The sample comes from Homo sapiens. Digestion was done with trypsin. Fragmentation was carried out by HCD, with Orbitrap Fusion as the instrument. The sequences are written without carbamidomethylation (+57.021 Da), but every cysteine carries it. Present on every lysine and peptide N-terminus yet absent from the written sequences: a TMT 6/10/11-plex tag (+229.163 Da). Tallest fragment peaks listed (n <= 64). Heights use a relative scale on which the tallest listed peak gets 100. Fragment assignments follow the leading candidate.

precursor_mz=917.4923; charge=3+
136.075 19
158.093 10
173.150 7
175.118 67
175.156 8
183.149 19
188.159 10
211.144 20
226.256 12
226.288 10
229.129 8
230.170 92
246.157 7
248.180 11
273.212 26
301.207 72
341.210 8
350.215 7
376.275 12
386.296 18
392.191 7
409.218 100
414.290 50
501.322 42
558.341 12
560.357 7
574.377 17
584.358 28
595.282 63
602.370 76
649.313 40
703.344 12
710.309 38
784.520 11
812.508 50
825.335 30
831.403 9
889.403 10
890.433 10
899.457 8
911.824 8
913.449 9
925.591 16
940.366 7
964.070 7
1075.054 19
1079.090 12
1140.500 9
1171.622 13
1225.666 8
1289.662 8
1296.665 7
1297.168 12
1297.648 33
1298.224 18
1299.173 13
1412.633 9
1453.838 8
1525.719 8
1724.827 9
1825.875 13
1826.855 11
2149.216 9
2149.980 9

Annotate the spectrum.
175.118 is y(1) | 246.157 is y(2) | 409.218 is y(3) | 595.282 is y(5) | 710.309 is y(6) | 825.335 is y(7) | 940.366 is y(8) | 649.313 is y(9)(2+) | 1525.719 is y(11) | 1724.827 is y(13) | 1825.875 is y(14) | 913.449 is y(14)(2+) | 1075.054 is y(17)(2+) | 301.207 is b(1) | 414.290 is b(2) | 501.322 is b(3) | 602.370 is b(4) | 812.508 is b(6) | 925.591 is b(7) | 1453.838 is b(12) | 1171.622 is b(18)(2+) | 158.093 is y(1)-NH3 | 229.129 is y(2)-NH3 | 392.191 is y(3)-NH3 | 584.358 is b(4)-H2O | 273.212 is a(1) | 386.296 is a(2) | 574.377 is a(4) | 183.149 is internal-PI-CO | 211.144 is internal-PI | 703.344 is internal-DKDD | 136.075 is imm. Y | 230.170 is cleaved tag

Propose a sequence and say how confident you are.
AISTPIITAQLDKDDDADYAR (prob. 99%)

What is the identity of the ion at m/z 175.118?
Peak m/z 175.118 -> y(1): the last residue (R), charge 1+.

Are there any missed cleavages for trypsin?
Cleavage was missed after K13, for a total of 1.

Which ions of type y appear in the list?
y1, y2, y3, y5, y6, y7, y8, y9, y11, y13, y14 and y17.

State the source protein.
DNA-directed RNA polymerase III subunit RPC1 (POLR3A, O14802), residues 1079 to 1099.